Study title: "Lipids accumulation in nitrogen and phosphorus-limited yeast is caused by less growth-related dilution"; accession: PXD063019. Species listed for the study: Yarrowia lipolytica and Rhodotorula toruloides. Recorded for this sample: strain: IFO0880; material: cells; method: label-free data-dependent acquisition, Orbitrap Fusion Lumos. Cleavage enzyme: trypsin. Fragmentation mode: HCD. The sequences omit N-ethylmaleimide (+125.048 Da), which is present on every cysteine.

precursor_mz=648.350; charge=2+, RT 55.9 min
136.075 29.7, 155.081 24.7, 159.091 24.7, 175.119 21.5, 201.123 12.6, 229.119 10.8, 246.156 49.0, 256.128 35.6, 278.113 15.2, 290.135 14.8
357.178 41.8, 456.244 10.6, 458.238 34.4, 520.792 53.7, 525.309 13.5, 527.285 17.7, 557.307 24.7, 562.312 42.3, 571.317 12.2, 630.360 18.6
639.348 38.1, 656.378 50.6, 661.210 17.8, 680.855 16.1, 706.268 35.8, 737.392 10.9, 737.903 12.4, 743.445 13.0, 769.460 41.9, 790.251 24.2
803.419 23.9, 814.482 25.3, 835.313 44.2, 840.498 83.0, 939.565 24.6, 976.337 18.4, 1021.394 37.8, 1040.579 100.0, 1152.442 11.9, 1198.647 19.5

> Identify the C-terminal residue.
The residue is arginine (R).

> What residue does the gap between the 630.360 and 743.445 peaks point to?
With a residue mass of 113.084, leucine or isoleucine (L/I) matches the gap of 113.085.

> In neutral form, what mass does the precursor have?
1294.685 Da = 2 × (m/z − 1.00728).

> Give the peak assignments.
175.12,y1
630.36,y5
743.45,y6
814.48,y7
1040.58,y9
520.79,y9 2+
571.32,y10 2+
1198.65,y11
155.08,b2
256.13,b3
562.31,y10-H2O 2+
639.35,prec-H2O 2+
456.24,int(QVLD)

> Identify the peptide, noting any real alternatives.
1. PGTPEALQVLDR	0.99

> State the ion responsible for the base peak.
That peak, m/z 1040.579, is y9: the last 9 residues (PEALQVLDR), charge 1+.

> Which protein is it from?
EKC/KEOPS complex subunit CGI121 (AAT19DRAFT_14045, A0A2T0AAH5, Rhodotorula toruloides), residues 186 to 197.

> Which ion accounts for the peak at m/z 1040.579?
m/z 1040.579 represents y9, namely the last 9 residues (PEALQVLDR), charge 1+.

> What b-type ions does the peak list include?
b2 and b3.